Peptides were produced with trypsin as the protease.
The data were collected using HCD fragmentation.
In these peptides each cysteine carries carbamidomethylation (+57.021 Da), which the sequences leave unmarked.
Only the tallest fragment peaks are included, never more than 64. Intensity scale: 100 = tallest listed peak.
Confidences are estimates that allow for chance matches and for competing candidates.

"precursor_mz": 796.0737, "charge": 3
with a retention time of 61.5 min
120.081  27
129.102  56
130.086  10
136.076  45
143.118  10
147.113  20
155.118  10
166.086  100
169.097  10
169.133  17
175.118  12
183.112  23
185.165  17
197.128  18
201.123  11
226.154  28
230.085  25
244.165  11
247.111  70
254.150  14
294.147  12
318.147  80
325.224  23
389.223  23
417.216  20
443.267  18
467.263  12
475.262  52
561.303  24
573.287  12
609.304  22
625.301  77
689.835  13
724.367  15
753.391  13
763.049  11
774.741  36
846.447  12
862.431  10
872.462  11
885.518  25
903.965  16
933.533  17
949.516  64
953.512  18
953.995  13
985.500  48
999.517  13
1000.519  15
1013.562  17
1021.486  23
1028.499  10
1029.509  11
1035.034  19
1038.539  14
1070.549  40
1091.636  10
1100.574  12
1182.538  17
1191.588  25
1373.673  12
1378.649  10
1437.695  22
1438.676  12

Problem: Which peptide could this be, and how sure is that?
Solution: VM(ox)AVYDAVKDITDPKVPAYM(ox)K, 99%

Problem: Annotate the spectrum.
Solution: 147.113 y1 +K, 294.147 y2 +M(ox), 625.301 y5 +PAY, 724.367 y6 +V, 949.516 y8 +PK, 475.262 y8 2+, 846.447 y15 2+, 903.965 y16 2+ +D, 985.500 y17 2+ +Y, 1035.034 y18 2+ +V, 1070.549 y19 2+ +A, 763.049 y20 3+ +M(ox), 247.111 b2 +VM(ox), 318.147 b3 +A, 417.216 b4 +V, 1437.695 b13, 129.102 y1-H2O, 130.086 y1-NH3, 561.303 y5-CH4SO, 885.518 y8-CH4SO, 183.112 b2-CH4SO, 254.150 b3-CH4SO, 872.462 b16-H2O 2+, 389.223 a4, 774.741 parent-CH4SO 3+, 169.097 PA internal, 169.133 VP-CO internal, 197.128 VP internal, 226.154 PK internal, 325.224 PKV internal, 136.076 imm. Y